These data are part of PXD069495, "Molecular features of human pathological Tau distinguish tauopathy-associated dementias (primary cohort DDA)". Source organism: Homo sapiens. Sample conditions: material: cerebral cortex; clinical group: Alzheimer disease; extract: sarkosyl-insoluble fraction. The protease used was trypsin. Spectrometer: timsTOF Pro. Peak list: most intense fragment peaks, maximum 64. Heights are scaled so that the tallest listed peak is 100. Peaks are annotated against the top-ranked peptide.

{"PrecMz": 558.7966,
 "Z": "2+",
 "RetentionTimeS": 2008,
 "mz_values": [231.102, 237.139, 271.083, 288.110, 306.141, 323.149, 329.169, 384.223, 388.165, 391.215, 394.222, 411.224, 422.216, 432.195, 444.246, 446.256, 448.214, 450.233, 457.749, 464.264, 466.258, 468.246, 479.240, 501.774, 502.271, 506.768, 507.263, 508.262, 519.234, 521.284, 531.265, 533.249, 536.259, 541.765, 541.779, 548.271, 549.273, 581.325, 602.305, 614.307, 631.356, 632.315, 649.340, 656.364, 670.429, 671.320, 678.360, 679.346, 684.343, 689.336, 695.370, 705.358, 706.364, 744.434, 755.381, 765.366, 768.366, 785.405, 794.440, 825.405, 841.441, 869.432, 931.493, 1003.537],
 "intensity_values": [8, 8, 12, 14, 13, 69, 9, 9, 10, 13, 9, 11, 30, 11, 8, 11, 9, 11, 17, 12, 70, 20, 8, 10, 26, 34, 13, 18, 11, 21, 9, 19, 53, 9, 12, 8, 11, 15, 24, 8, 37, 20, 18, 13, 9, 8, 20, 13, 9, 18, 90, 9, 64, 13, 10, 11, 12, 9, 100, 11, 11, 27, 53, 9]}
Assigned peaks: [(323.149, "b3"), (384.223, "internal VNLG"), (394.222, "a4"), (411.224, "y3"), (422.216, "b4"), (450.233, "y4-H2O"), (457.749, "y8-NH3++"), (464.264, "internal HVNL"), (466.258, "y8++"), (468.246, "y4"), (501.774, "y9++"), (508.262, "a5"), (519.234, "b5-NH3"), (536.259, "b5"), (581.325, "y5"), (632.315, "b6-NH3"), (649.340, "b6"), (689.336, "b7-NH3"), (695.370, "y6"), (706.364, "b7"), (794.440, "y7"), (869.432, "b8"), (931.493, "y8")]
Match: NAHVNLGYTK - 0.99
Chemical formula: C49H77N15O15; Theoretical neutral mass: 1115.5724 Da; Error: +5.6 ppm; Explained intensity: 59%; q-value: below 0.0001; From protein: Protein NipSnap homolog 3B (NIPSNAP3B, Q9BS92); Species: Homo sapiens; Stretches of unproven order: T9-K10